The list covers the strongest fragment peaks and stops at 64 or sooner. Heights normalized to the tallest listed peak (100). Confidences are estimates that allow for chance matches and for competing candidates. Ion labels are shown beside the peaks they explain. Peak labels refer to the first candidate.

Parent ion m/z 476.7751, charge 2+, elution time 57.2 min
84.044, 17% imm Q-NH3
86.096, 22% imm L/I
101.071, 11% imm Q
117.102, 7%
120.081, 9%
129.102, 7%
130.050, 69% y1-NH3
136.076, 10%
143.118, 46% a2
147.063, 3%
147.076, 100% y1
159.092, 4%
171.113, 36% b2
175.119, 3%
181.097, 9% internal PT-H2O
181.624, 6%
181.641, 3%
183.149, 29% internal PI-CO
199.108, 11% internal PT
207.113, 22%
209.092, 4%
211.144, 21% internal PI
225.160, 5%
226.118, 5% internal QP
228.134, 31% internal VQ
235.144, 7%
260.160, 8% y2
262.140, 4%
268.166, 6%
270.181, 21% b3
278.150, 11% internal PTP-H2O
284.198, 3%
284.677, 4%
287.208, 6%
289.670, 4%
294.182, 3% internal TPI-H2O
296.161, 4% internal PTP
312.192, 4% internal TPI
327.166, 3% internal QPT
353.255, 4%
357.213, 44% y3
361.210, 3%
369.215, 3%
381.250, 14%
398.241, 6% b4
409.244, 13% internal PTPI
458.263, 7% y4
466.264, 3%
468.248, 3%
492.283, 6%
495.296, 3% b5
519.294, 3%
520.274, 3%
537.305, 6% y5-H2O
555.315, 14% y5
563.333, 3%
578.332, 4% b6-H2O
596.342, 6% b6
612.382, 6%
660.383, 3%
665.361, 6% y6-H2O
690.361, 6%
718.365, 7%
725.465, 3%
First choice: GIVQPTPIQ (firm)
Mods: none | Molecular formula: C43H73N11O13 | Theoretical neutral mass: 951.5389 Da | Mass error: -3.4 ppm | Matched intensity: 75% | Bonds covered: 7 of 8 | Peptide ends: one end was not made by the enzyme | Stretches of unproven order: G1-I2

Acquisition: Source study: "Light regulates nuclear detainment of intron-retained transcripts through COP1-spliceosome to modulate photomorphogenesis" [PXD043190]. The origin of the sample is Arabidopsis thaliana. The sample: genotype: DCS2 overexpression (YFP tag); treatment: immunoprecipitation bait DCS2 (YFP tag). Peptides were generated by digestion with trypsin. Fragment spectra were generated by HCD and measured on Orbitrap Fusion.